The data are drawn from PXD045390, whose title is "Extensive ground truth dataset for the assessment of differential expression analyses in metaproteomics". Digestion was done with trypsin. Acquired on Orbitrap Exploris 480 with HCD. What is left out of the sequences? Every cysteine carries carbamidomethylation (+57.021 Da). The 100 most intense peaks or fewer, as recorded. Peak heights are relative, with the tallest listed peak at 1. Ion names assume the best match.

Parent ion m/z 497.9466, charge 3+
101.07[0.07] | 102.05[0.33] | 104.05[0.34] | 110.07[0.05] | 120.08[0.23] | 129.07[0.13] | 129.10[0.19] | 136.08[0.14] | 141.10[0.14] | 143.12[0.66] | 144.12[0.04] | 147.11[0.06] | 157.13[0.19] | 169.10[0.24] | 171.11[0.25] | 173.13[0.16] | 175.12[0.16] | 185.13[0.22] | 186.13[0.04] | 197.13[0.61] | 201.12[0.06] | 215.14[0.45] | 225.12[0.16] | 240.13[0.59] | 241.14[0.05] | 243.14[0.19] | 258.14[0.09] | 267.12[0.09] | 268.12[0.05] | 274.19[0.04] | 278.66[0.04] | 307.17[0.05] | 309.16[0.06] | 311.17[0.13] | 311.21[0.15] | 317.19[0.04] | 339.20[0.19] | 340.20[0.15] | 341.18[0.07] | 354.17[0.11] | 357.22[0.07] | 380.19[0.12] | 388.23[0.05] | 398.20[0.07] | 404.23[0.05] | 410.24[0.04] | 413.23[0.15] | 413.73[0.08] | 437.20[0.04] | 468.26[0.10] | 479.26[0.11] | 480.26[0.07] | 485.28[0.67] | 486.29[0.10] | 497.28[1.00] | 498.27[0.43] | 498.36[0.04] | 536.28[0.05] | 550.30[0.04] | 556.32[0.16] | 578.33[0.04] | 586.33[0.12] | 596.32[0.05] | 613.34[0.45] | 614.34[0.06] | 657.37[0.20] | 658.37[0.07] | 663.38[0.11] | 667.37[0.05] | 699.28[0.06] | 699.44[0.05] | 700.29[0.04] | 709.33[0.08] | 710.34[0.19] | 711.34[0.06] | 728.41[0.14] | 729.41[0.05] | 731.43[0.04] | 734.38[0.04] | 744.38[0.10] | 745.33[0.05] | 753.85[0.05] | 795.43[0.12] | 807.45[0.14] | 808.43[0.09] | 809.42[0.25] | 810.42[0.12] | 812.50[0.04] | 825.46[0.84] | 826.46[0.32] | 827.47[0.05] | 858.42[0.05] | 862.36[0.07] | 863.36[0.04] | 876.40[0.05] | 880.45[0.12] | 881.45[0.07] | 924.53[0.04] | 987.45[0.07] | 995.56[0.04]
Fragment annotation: 143.12 is a2, 144.12 is a2 isotope, 171.11 is b2, 175.12 is y1, 240.13 is b3-H2O, 241.14 is b3-H2O isotope, 243.14 is y5 2+, 258.14 is b3, 311.17 is b4-H2O, 317.19 is y3, 339.20 is internal-APAV, 388.23 is y4, 404.23 is y9-H2O 2+, 413.23 is y9 2+, 413.73 is y9 2+ isotope, 468.26 is y5-NH3, 479.26 is b6-H2O, 480.26 is b6-H2O isotope, 485.28 is y5, 486.29 is y5 isotope, 578.33 is b7-H2O, 586.33 is y6, 657.37 is y7, 658.37 is y7 isotope, 667.37 is b8, 728.41 is y8, 729.41 is y8 isotope, 807.45 is y9-H2O, 808.43 is y9-NH3, 825.46 is y9, 826.46 is y9 isotope, 827.47 is y9 2nd isotope, 995.56 is y11
Proposed peptides:
1. GISAPAVAPAATPAAAR	85%
Molecular formula: C65H110N20O20; Precursor error: -1.7 ppm; Explained intensity: 39%; Bonds covered: 11 of 16